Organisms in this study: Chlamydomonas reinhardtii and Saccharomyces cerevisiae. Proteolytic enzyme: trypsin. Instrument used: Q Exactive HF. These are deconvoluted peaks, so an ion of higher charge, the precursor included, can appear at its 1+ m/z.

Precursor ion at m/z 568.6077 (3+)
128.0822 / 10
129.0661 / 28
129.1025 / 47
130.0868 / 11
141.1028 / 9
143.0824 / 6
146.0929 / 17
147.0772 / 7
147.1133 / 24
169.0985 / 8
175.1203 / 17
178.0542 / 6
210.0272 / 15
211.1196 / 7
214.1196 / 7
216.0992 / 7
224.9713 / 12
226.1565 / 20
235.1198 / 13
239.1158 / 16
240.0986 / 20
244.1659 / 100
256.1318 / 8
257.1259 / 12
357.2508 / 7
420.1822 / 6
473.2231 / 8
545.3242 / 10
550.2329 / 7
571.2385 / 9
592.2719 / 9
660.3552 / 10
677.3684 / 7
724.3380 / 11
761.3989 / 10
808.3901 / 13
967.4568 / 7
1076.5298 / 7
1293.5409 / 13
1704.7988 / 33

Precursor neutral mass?
Computed: 1702.801 Da. Method: (m/z − 1.00728) × 3.

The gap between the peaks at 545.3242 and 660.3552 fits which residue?
The difference is 115.0310, which corresponds to aspartate (D), residue mass 115.0269.

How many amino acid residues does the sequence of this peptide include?
Its length is 15 residues.

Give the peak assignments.
129.10 -> y1-H2O+, 130.09 -> y1-NH3+, 147.11 -> y1+, 226.16 -> y2-H2O+, 235.12 -> internal PH, 239.12 -> b2-H2O+, 240.10 -> b2-NH3+, 244.17 -> y2+, 257.13 -> b2+, 357.25 -> y3+, 420.18 -> b7-NH3++, 473.22 -> b4-H2O+, 545.32 -> y5+, 571.24 -> b10-H2O++, 660.36 -> y6+, 724.34 -> y13++, 761.40 -> y7+, 1076.53 -> y10+

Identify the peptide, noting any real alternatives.
QQPHHNNSTDSTLPK - 0.99

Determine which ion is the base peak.
m/z 244.1659 is y2+: the last 2 residues (PK), charge 1+.